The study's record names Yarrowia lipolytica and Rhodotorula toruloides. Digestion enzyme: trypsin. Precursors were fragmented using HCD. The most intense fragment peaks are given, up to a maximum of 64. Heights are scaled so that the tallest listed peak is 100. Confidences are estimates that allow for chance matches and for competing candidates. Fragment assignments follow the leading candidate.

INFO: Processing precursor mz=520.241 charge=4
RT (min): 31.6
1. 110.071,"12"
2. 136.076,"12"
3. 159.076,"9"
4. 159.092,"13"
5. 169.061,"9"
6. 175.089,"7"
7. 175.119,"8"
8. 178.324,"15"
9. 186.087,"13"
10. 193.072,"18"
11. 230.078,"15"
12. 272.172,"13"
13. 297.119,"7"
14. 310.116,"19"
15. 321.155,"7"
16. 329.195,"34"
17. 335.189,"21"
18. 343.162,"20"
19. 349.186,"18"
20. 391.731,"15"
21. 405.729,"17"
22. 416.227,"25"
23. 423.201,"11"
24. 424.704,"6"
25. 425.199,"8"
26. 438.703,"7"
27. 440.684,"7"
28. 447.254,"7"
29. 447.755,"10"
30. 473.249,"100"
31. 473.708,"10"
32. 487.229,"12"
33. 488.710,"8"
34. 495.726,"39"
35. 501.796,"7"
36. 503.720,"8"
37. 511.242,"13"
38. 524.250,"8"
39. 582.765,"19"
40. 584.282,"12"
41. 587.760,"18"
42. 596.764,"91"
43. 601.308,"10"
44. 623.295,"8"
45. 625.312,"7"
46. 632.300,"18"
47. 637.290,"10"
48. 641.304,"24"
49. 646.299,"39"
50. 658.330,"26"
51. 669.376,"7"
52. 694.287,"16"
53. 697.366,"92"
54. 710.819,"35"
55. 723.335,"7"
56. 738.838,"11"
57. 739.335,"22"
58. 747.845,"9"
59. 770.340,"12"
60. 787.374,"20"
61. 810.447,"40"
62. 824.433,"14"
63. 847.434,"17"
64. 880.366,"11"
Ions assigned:
110.071 imm H
159.076 int AS
159.092 imm W
175.119 y1
186.087 int GQ
272.172 y2
310.116 b3
321.155 y7-NH3++
329.195 y3
416.227 y4
423.201 b4
438.703 b9++
473.249 y5
495.726 b10++
524.250 b5
584.282 y6-NH3
587.760 b11-H2O++
596.764 b11++
601.308 y6
637.290 b12-H2O++
641.304 y7-NH3
646.299 b12++
658.330 y7
710.819 b13++
739.335 b8
770.340 y8-NH3
787.374 y8
Proposed peptides:
1. DGHLTASGHNW(ox)VEGQGSGPR (70%)
2. DGHLTASGH(ox)NWVEGQGSGPR (5%)
Same sequence; the site is what is uncertain.